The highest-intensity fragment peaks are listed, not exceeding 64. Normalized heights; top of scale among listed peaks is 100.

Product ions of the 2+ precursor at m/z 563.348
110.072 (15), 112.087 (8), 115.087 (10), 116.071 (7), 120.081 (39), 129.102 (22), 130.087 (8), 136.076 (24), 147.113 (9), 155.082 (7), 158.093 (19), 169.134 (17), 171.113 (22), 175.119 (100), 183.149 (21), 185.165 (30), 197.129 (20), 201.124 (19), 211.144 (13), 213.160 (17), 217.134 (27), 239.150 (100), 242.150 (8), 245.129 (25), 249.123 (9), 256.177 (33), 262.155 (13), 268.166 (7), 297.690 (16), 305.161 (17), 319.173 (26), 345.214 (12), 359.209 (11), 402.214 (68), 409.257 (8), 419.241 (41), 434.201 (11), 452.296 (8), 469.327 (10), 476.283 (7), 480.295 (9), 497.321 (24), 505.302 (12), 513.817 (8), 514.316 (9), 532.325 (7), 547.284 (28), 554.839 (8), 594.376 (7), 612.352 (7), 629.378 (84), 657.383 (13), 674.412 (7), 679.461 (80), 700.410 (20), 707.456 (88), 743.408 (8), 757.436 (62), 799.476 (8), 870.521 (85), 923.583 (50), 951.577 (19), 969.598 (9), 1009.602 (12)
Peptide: VRLGAPLPFR
Probability correct: 99%
Chemical formula: C53H88N16O11
Theoretical neutral mass: 1124.6818 Da
Taxon: Homo sapiens
Observed mass: 1124.681 Da
Order not shown by the fragments: P8-F9
Fragment ions:
175.119 → y(1)
419.241 → y(3)
532.325 → y(4)
629.378 → y(5)
700.410 → y(6)
757.436 → y(7)
870.521 → y(8)
513.817 → y(9)^2+
256.177 → b(2)
497.321 → b(5)
594.376 → b(6)
297.690 → b(6)^2+
707.456 → b(7)
951.577 → b(9)
158.093 → y(1)-NH3
305.161 → y(2)-NH3
402.214 → y(3)-NH3
514.316 → y(4)-H2O
612.352 → y(5)-NH3
1009.602 → y(9)-NH3
505.302 → y(9)-NH3^2+
239.150 → b(2)-NH3
409.257 → b(4)-NH3
480.295 → b(5)-NH3
469.327 → a(5)
679.461 → a(7)
923.583 → a(9)
554.839 → parent-NH3^2+
171.113 → internal-LG
183.149 → internal-PL-CO
211.144 → internal-PL
217.134 → internal-PF-CO
242.150 → internal-LGA
245.129 → internal-PF
112.087 → immonium R-NH3
120.081 → immonium F

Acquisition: Sample: Homo sapiens. Peptides were produced with trypsin as the protease. Fragmented by HCD.